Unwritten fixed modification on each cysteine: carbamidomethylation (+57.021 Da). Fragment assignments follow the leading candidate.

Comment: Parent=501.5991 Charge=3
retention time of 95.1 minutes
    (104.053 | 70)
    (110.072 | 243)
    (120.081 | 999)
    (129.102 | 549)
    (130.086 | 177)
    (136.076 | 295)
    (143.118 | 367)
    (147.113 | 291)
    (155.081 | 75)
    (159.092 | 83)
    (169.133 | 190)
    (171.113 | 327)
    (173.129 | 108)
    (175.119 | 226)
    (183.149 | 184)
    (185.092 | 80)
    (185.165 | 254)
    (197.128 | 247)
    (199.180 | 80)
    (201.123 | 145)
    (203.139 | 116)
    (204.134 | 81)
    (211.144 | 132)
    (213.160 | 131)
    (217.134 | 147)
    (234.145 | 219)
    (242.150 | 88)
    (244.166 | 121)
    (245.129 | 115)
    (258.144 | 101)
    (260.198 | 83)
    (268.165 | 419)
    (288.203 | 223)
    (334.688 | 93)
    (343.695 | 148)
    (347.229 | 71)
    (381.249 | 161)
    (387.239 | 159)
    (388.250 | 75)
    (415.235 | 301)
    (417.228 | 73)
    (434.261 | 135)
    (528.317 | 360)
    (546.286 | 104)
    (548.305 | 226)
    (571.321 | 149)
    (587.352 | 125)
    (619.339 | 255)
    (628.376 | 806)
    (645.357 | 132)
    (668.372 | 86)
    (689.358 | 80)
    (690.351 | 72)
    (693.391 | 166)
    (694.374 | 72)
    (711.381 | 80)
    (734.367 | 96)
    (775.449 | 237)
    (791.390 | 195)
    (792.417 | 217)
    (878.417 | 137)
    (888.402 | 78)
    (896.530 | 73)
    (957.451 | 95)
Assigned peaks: 147.11 y1 +K, 234.15 y2 +S, 347.23 y3 +L, 434.26 y4 +S, 548.31 y5 +N, 619.34 y6 +A, 734.37 y7 +D, 791.39 y8 +G, 878.42 y9 +S, 211.14 b2 +IP, 381.25 b4 +VA, 528.32 b5 +F, 129.10 y1-H2O, 130.09 y1-NH3, 183.15 a2, 268.17 internal-PVA, 415.24 internal-PVAF, 120.08 F immonium
Peptide call: IPVAFPSGDANSLSK, confident
Modified residues: none | Monoisotopic mass: 1501.7777 Da | Precursor error: -1.5 ppm | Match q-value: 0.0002 | Protein match: DmX-like protein 2 (Dmxl2, Q8BPN8) | Taxon: Mus musculus | Observed mass: 1501.775 Da | Residues whose order the peaks leave open: I1-P2, V3-A4

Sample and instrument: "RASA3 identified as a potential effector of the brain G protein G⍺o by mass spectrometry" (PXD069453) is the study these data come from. The analysed material came from Mus musculus. The study asks whether activated Gαo directly binds effector proteins in the brain. Gαo complexes were immunopurified from mouse brain lysates pretreated with GDP or GTPγS, with control IgG immunoprecipitations as negative controls, in triplicate, and analysed by LC-MS/MS to find proteins enriched with active Gαo. Experimental condition: material: whole brain lysate immunoprecipitate; treatment: control IgG IP; extract: gel plug in-gel tryptic digest. For digestion, trypsin was used. Recorded with HCD fragmentation (instrument: Q Exactive Plus).